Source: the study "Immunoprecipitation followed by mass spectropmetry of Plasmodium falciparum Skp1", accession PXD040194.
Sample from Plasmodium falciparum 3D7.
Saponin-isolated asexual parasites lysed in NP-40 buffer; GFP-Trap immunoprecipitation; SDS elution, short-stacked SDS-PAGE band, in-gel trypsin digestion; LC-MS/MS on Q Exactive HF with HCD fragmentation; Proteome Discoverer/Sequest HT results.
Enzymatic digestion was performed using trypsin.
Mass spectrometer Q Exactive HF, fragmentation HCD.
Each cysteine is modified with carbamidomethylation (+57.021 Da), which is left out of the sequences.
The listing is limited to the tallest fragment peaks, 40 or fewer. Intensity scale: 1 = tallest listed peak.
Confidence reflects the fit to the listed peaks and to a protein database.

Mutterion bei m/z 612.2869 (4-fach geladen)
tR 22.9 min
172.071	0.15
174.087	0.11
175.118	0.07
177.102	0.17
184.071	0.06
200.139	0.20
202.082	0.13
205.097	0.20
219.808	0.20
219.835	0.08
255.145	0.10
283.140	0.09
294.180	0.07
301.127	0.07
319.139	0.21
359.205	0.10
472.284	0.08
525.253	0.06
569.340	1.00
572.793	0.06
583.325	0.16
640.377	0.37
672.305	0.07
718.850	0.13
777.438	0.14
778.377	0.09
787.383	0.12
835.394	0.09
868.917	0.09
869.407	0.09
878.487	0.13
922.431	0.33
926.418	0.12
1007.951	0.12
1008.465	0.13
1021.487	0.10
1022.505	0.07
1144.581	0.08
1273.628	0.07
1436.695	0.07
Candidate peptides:
  FGNIYDYHYEHETHAPLSPR [99%]
Modifications: none
Molecular formula: C112H152N30O33
Theoretical neutral mass: 2445.1138 Da
Matched intensity: 67%
Cleavages seen: 16 of 19
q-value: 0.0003
Residues the ladder does not order: F1-G2, H11-E12, S18-P19
Peak annotations:
172.071	0.15 (GN internal)
174.087	0.11 (none)
175.118	0.07 (y1)
177.102	0.17 (a2)
184.071	0.06 (none)
200.139	0.20 (none)
202.082	0.13 (none)
205.097	0.20 (b2)
219.808	0.20 (none)
219.835	0.08 (none)
255.145	0.10 (y2-NH3)
283.140	0.09 (none)
294.180	0.07 (none)
301.127	0.07 (b3-H2O)
319.139	0.21 (b3)
359.205	0.10 (y3)
472.284	0.08 (y4)
525.253	0.06 (y13+++)
569.340	1.00 (y5)
572.793	0.06 (y10++)
583.325	0.16 (none)
640.377	0.37 (y6)
672.305	0.07 (y16+++)
718.850	0.13 (y12++)
777.438	0.14 (y7)
778.377	0.09 (y13-H2O++)
787.383	0.12 (y13++)
835.394	0.09 (none)
868.917	0.09 (y14++)
869.407	0.09 (none)
878.487	0.13 (y8)
922.431	0.33 (none)
926.418	0.12 (y15++)
1007.951	0.12 (y16++)
1008.465	0.13 (none)
1021.487	0.10 (none)
1022.505	0.07 (none)
1144.581	0.08 (y10)
1273.628	0.07 (y11)
1436.695	0.07 (y12)